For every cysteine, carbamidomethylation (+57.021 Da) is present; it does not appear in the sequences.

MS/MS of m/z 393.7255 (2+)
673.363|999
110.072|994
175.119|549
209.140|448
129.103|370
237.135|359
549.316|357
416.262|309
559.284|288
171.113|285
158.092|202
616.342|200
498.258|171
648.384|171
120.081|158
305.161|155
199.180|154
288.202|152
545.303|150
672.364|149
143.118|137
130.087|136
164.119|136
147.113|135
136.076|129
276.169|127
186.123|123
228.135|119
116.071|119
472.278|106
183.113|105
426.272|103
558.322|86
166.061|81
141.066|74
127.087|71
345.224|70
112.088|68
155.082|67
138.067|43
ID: IGAEAGLR
Posterior probability: 99%
Modified residues: none; Calculated monoisotopic mass: 785.4396 Da; Matched intensity: 36%; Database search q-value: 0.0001; Source protein: RuvB-like helicase 2 (hel-2, Q873C7); Protein's organism: Neurospora crassa; Observed mass: 785.436 Da; Residues whose order the peaks leave open: none
Interpreted peaks:
175.119 y(1)
288.202 y(2)
345.224 y(3)
416.262 y(4)
545.303 y(5)
616.342 y(6)
673.363 y(7)
171.113 b(2)
158.092 y(1)-NH3
143.118 a(2)
112.088 R-NH3 immonium

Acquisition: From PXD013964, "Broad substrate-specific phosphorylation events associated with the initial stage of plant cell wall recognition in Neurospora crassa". Organism of origin: Neurospora crassa. Conditions of this sample: strain: FGSC 2489; genotype: wild type; medium: Vogel's salts, pre-grown on 2% sucrose; treatment: D-galacturonic acid + L-rhamnose; dose: 1 mM each; time: 2 minute. Digest: trypsin. The instrument was Q Exactive.